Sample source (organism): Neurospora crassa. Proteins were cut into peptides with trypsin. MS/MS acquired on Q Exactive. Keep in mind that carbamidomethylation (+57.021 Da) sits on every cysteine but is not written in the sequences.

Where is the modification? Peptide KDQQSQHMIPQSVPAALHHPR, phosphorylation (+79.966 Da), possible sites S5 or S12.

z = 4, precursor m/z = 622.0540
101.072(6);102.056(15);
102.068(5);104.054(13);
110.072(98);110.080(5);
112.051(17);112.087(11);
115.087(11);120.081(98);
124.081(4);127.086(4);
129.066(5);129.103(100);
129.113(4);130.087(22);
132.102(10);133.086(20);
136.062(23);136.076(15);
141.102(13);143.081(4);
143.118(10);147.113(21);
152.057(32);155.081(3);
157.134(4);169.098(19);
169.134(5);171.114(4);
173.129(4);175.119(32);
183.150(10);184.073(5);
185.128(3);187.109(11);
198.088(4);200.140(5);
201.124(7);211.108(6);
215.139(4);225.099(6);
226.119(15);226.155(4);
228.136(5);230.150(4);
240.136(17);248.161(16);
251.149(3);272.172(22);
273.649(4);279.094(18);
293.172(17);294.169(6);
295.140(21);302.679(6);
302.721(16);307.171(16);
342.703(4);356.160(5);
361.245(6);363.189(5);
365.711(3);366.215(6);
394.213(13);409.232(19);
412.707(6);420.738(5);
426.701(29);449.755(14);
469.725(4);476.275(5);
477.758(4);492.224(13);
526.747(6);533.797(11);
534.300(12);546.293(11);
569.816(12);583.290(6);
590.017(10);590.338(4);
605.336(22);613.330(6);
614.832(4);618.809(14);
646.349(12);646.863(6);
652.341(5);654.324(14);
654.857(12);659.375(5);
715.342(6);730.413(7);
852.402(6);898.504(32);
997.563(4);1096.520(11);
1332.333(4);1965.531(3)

The modification lies on S12, hence KDQQSQHMIPQS[Phospho]VPAALHHPR. S12 accounts for b7^2+ at 426.701, b8^2+ at 492.224 and b9 at 1096.520, which S5 cannot do.

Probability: 99%
Fragment assignments: y1 = 175.12; y2 = 272.17; y3 = 409.23; y4 = 546.29; y4^2+ = 273.65; y5 = 659.38; y6 = 730.41; y6^2+ = 365.71; y8 = 898.50; y8^2+ = 449.76; y9 = 997.56; b6 = 715.34; b7 = 852.40; b7^2+ = 426.70; b8^2+ = 492.22; b9 = 1096.52; y10-98^2+ = 533.80; y12-98^2+ = 646.35; b2-18 = 226.12; internal-PAA = 240.14; imm. Q = 101.07; imm. M = 104.05; imm. H = 110.07; imm. R-17 = 112.09; imm. R = 129.11; y10-98^2+ isotope = 534.30